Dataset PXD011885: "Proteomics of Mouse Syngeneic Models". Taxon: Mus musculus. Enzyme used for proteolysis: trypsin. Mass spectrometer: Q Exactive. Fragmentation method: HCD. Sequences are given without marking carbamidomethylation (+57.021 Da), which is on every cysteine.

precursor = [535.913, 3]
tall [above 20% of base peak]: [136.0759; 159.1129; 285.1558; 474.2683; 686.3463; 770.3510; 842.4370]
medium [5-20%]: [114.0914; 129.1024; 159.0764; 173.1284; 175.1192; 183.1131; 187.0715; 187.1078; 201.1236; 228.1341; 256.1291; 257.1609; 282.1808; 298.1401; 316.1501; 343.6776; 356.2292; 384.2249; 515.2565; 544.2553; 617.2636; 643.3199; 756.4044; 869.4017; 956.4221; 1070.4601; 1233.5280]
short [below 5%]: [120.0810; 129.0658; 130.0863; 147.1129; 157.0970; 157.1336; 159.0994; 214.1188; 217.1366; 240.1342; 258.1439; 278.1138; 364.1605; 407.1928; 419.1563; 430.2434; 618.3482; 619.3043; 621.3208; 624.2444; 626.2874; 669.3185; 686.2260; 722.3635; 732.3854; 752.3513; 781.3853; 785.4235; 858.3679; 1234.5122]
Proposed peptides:
  SVSVYNGEPEHMEK - 99%
PTMs: none | Bond coverage: 8 of 13 | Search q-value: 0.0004 | From protein: Delta(14)-sterol reductase LBR (Lbr, Q3U9G9) | Observed mass: 1604.717 Da | Cleavage: one end was not made by the enzyme
Peaks accounted for: [(147.11, "y1"), (407.19, "y3"), (544.26, "y4"), (770.35, "y6"), (956.42, "y8"), (1070.46, "y9"), (1233.53, "y10"), (617.26, "y10^2"), (187.11, "b2"), (129.10, "y1-H2O"), (130.09, "y1-NH3"), (258.14, "y2-H2O"), (256.13, "b3-H2O"), (159.11, "a2"), (364.16, "int(PEH)"), (624.24, "int(PEHME)"), (136.08, "imm. Y")]